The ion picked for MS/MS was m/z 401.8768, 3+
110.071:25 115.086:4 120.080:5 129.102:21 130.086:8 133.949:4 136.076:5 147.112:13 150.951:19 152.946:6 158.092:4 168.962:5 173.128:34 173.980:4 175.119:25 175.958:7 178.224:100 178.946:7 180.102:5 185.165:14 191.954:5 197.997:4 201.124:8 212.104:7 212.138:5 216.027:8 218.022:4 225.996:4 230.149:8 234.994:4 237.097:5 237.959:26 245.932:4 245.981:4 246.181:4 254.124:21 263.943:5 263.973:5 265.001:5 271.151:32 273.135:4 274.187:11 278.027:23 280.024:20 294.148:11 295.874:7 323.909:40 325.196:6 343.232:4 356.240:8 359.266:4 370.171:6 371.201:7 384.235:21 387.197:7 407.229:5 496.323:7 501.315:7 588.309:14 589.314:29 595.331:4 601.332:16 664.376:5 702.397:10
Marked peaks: 129.102 y1-H2O; 130.086 y1-NH3; 147.112 y1; 230.149 y2-CH4SO; 254.124 b2-NH3; 271.151 b2; 294.148 y2; 343.232 y3-CH4SO; 356.240 a3; 384.235 b3; 407.229 y3; 595.331 b5
First choice: NRLPNDSLM[Oxidation]K - very strong, 99%
Modified residues: oxidation on M9 | Explained intensity: 21% | Order not fixed by the main ion series: N1-R2, P4-N5, D6-S7

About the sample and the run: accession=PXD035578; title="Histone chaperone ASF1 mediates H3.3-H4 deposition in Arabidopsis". The sample comes from Arabidopsis thaliana. Sample details: strain: Col-0; method: IP-MS, 140 min gradient, Orbitrap. The protease here was trypsin. Peptide fragmentation: HCD.